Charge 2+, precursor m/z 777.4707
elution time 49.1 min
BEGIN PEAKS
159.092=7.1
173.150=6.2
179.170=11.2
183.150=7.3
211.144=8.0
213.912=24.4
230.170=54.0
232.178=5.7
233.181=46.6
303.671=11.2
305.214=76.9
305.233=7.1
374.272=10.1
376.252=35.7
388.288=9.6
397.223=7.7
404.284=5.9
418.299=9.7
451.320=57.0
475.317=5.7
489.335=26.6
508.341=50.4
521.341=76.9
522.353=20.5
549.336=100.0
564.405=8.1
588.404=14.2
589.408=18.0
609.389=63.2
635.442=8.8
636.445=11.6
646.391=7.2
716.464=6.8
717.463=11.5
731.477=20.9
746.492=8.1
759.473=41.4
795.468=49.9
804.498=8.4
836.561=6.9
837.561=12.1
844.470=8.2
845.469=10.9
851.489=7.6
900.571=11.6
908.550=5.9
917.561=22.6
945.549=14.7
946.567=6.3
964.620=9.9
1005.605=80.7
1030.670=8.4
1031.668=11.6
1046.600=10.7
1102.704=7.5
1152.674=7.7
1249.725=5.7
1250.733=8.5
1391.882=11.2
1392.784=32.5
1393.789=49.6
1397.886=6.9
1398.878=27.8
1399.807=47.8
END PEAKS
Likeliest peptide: [+304.2071]-PFPLWTGK[+304.2071] (confident)
Modifications: a TMTpro tag on the N-terminus and a TMTpro tag on K8
Formula: C64[13C]14H118N12[15N]4O16
Theoretical neutral mass: 1552.9263 Da
Mass error: +0.4 ppm
Explained intensity: 52%
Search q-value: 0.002
From protein: DNA-directed RNA polymerase I subunit RPA1 (POLR1A, O95602)
Residues: 678-685
Species: Homo sapiens
Order taken from the database: none
Explained peaks:
159.092 → W immonium
183.150 → internal-PL-CO
211.144 → internal-PL
305.214 → cleaved tag
374.272 → a1
397.223 → internal-PLW
451.320 → y1
508.341 → y2
521.341 → a2
549.336 → b2
609.389 → y3
646.391 → b3
731.477 → a4
759.473 → b4
795.468 → y4
908.550 → y5
917.561 → a5
945.549 → b5
1005.605 → y6
1046.600 → b6
1152.674 → y7

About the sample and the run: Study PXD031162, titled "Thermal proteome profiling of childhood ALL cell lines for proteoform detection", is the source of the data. The origin of the sample is Homo sapiens. The sample: material: cells; health: childhood B cell precursor acute lymphoblastic leukemia; extract: soluble protein after heat treatment; fraction: 56. The digesting enzyme was trypsin. The instrument in this experiment was Q Exactive HF; ions were fragmented by HCD.